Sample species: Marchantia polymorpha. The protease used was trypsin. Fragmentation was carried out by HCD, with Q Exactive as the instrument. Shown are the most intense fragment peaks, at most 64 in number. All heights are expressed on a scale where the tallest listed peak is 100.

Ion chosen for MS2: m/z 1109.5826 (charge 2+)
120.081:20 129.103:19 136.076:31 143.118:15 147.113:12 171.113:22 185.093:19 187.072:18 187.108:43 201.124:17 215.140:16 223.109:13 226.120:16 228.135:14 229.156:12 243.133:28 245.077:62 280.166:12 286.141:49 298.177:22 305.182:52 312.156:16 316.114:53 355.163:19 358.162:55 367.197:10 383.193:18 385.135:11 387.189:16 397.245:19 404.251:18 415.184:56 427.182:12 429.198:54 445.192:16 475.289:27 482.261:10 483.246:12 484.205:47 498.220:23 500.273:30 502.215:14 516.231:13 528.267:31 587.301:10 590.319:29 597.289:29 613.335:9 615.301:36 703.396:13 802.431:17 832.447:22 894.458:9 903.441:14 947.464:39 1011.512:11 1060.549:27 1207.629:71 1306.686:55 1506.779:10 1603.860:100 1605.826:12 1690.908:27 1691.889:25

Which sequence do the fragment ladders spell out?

Precursor (2+) at m/z 1109.5826: neutral mass 2217.151 Da.

y series, reading in from the C-terminus, initial value water plus a proton (19.018):
y1 147.113: +128.095 = K
y3 305.182: +158.069 = a gap that may be A + S, or G + T (this step gives no order)
y4 404.251: +99.069 = V
y5 475.289: +71.038 = A
y6 590.319: +115.030 = D
y7 703.396: +113.077 = L/I
y8 832.447: +129.051 = E
y9 947.464: +115.017 = D
y10 1060.549: +113.085 = L/I
y11 1207.629: +147.080 = F
y12 1306.686: +99.057 = V
y? 1603.860: +297.174 = a gap (residues unknown)
y? 1690.908: +87.048 = S
From the last y ion up to MH+: 527.25 = a gap (residues unknown)

Reading from the N-terminal end, the b series starts at a proton (1.007):
b2 171.113: +170.106 = a gap that may be A + V, or G + L/I (this step gives no order)
b3 286.141: +115.028 = D
b4 415.184: +129.043 = E
b5 528.267: +113.083 = L/I
b6 615.301: +87.034 = S

Reading, N- to C-terminus: <gap 170.106>DELS<gap 297.174>VFLDELDAV<gap 158.069>K (unresolved stretches are given as masses). I and L are not distinguished.

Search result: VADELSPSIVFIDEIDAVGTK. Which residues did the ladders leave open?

170.106 Da is VA, whose residues add up to 170.106.
297.174 Da is PSI, whose residues add up to 297.169.
158.069 Da is GT, whose residues add up to 158.069.
Its calculated mass is 2217.142 Da, and the precursor gives 2217.151.

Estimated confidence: 99%
Peak identities:
y1	147.113
y3	305.182
y4	404.251
y5	475.289
y6	590.319
y7	703.396
y8	832.447
y9	947.464
y10	1060.549
y11	1207.629
y12	1306.686
y15	1603.860
y15++	802.431
y16	1690.908
b2	171.113
b3	286.141
b4	415.184
b5	528.267
b6	615.301
y1-H2O	129.103
b6-H2O	597.289
b9-H2O	894.458
a2	143.118
a4	387.189
a5	500.273
a6	587.301
internal SP	185.093
internal AD	187.072
internal LS	201.124
internal EL-CO	215.140
internal AVG	228.135
internal EL	243.133
internal DE	245.077
internal LSP-H2O	280.166
internal LSP	298.177
internal ADE	316.114
internal DEL	358.162
internal PSIV	397.245
internal ADEL	429.198
internal DELS	445.192
F immonium	120.081